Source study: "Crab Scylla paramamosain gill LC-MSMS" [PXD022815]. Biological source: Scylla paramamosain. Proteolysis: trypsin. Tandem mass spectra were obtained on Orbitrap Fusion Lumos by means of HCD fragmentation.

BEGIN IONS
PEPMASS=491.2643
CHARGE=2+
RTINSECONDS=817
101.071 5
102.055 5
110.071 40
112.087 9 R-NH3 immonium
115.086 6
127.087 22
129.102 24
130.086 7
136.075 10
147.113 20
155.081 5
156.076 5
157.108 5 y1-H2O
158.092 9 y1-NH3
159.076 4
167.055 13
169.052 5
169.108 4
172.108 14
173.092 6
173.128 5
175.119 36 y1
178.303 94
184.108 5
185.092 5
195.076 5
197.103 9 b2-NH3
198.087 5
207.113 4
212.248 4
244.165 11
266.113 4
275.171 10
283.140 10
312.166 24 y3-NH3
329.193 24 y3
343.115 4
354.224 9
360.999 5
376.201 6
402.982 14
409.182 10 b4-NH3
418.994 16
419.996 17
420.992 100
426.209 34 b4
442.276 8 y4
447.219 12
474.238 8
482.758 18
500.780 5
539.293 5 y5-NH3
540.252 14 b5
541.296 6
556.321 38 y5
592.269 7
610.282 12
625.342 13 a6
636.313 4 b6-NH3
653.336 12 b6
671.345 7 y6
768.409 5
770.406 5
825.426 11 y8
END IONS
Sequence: RGPN[+0.9840]NLPGR (99%)
Elemental formula: C40H68N16O13; Calculated monoisotopic mass: 980.5152 Da; Error: -1.1 ppm; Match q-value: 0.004